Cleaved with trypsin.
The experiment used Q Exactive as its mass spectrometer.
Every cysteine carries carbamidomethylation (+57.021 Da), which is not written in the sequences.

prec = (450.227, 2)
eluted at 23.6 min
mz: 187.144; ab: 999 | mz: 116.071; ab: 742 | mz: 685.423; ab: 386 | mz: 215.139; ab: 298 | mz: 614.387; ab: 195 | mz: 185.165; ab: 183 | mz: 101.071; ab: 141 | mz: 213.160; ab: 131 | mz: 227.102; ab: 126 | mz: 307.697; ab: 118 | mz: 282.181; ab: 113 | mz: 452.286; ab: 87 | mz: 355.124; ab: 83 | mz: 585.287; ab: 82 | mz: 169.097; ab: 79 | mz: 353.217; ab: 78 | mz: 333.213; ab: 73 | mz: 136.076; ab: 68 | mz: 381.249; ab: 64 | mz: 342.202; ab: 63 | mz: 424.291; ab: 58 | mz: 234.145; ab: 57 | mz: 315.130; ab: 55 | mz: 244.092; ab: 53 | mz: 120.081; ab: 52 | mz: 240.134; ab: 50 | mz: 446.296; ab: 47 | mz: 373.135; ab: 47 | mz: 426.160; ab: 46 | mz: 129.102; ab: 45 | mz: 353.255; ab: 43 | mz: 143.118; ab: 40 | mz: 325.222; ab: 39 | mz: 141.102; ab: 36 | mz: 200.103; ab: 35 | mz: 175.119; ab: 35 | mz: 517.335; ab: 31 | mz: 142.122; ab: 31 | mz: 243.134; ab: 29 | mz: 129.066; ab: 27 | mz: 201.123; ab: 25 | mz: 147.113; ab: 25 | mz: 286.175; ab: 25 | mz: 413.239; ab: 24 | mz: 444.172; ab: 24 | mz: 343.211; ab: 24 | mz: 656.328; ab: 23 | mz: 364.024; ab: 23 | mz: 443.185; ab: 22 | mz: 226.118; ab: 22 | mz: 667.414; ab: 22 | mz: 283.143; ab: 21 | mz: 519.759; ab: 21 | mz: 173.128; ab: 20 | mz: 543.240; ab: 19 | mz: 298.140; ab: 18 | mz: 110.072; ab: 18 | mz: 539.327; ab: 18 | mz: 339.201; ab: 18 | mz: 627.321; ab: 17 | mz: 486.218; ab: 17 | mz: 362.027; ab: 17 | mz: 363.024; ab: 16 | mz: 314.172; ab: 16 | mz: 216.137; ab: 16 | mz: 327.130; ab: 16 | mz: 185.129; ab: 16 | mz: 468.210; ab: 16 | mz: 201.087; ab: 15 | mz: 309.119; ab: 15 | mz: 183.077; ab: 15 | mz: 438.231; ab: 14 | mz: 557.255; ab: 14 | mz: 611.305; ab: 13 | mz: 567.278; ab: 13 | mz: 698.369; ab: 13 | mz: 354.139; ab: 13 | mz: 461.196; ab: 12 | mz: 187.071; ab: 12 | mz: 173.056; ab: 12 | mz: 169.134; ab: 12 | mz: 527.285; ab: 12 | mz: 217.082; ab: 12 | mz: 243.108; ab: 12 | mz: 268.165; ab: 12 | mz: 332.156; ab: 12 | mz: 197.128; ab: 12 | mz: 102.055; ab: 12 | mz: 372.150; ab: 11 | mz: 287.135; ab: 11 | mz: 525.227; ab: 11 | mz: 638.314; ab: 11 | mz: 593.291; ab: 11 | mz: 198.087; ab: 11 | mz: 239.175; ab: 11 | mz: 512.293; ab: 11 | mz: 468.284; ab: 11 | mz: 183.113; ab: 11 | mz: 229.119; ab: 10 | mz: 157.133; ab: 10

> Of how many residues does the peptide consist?
The peptide is 9 residues long.

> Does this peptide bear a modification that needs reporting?
None to report.

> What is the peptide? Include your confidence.
* VLEAGDAQP (0.99)

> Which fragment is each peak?
y1: 116.071
b2: 213.160
b3: 342.202
b4: 413.239
b6: 585.287
b7: 656.328
y2-18: 226.118
y2-17: 227.102
y3-17: 298.140
b6-18: 567.278
b7-18: 638.314
a2: 185.165
internal-AGD: 244.092
internal-LEA: 314.172
internal-DAQ: 315.130
internal-GDAQ: 372.150
internal-EAGD: 373.135
Q immonium: 101.071
E immonium: 102.055
Another precursor seems to contribute: TIAPALVSK, charge 2, m/z 450.28; its peaks: y1 147.113, b2 215.139, y2 234.145, b3 286.175, y3 333.213, y4 446.296, y5 517.335, y6 614.387, y7 685.423